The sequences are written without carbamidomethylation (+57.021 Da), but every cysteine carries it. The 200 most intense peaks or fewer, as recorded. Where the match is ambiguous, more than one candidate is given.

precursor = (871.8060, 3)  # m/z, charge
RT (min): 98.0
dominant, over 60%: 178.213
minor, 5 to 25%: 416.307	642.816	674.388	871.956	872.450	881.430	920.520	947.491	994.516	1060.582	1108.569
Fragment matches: 674.388 = y6, 920.520 = b8, 947.491 = y8, 1060.582 = y9
First choice: LRPEDPVLK[GG]DLYLSWGTVLER
Est. probability: 0.60
Close rivals: -

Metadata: The sample was taken from Homo sapiens. For digestion, trypsin was used. Acquisition details: instrument Orbitrap Fusion Lumos, fragmentation HCD.